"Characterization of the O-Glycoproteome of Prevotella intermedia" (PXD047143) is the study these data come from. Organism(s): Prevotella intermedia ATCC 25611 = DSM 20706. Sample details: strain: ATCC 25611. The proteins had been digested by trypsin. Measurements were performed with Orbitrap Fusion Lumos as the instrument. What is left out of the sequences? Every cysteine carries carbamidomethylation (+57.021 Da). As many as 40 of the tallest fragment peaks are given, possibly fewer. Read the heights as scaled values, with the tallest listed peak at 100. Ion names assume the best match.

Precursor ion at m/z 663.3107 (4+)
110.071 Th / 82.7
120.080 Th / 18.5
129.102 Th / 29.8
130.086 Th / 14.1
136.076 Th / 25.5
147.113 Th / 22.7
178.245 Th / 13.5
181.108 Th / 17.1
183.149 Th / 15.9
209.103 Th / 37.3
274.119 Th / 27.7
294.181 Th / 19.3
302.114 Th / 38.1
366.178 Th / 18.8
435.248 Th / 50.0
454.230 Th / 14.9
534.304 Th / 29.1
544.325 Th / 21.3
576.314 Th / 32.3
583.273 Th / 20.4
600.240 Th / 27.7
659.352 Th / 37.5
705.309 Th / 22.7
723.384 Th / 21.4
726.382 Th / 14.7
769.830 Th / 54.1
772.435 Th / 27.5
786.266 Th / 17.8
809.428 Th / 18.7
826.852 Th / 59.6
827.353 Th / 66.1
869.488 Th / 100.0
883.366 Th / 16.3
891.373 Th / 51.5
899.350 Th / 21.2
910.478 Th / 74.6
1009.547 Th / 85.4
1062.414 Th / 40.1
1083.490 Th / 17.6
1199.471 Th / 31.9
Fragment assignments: immonium H (110.071), immonium F (120.080), y1-H2O (129.102), y1-NH3 (130.086), immonium Y (136.076), y1 (147.113), a2 (181.108), b2 (209.103), y2 (294.181), internal-LDH (366.178), y7²⁺ (435.248), internal-PLEN (454.230), y4 (544.325), internal-PLDHL (576.314), internal-PLENE (583.273), b9²⁺ (600.240), y5 (659.352), b11²⁺ (705.309), internal-PLDHLF (723.384), y12²⁺ (726.382), b12²⁺ (769.830), y6 (772.435), b6 (786.266), b13²⁺ (826.852), b13²⁺ iso1 (827.353), y7 (869.488), b14²⁺ (891.373), b7 (899.350), b8 (1062.414), b9 (1199.471)
Shortlist:
1. HAQCCELYHPLENEPLDHLFK	near certain, 99%
PTMs: only the fixed ones | Molecular formula: C117H172N32O35S2 | Error: +1.2 ppm | Matched intensity: 75% | Cleavages seen: 14 of 20 | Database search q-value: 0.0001 | Neutral mass: 2649.214 Da | Stretches of unproven order: H1-A2, Q3-E6, P10-L11, H18-L19